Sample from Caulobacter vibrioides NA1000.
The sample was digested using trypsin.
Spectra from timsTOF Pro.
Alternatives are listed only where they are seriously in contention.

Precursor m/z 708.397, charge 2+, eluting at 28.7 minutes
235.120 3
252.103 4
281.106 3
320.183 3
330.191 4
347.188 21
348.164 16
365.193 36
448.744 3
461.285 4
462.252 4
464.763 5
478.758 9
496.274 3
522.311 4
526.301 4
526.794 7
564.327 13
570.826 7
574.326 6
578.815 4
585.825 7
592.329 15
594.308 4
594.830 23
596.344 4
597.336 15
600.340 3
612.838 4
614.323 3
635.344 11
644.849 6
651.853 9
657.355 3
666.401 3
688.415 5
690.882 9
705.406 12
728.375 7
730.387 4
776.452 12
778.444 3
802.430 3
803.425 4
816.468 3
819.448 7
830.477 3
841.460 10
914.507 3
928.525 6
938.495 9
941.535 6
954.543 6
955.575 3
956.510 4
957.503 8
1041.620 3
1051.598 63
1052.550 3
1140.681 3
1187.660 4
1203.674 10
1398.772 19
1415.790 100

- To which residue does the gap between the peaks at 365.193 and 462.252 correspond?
  The match is proline (P): gap 97.059, residue mass 97.053.

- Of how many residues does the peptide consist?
  It has 12 residues.

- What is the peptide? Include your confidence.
    LNHPLLMHIAEK, 99%

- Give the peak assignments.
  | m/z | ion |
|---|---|
| 235.120 | internal HP |
| 347.188 | y3 |
| 348.164 | b3-NH3 |
| 365.193 | b3 |
| 461.285 | internal HPLL |
| 462.252 | b4 |
| 478.758 | b8(2+) |
| 526.301 | y9(2+) |
| 526.794 | b9-NH3(2+) |
| 570.826 | b10(2+) |
| 585.825 | y10-H2O(2+) |
| 592.329 | internal PLLMH |
| 594.830 | y10(2+) |
| 597.336 | y5 |
| 635.344 | b11(2+) |
| 651.853 | y11(2+) |
| 688.415 | b6 |
| 705.406 | internal PLLMHI |
| 728.375 | y6 |
| 802.430 | b7-NH3 |
| 819.448 | b7 |
| 841.460 | y7 |
| 938.495 | b8-H2O |
| 954.543 | y8 |
| 956.510 | b8 |
| 1051.598 | y9 |
| 1415.790 | parent |

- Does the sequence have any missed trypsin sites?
  No missed sites.

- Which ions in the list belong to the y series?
  y3, y5, y6, y7, y8, y9, y10 and y11.

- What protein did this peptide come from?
  Carboxymethylenebutenolidase (CCNA_03874, A0A0H3CEA0), residues 157 to 168.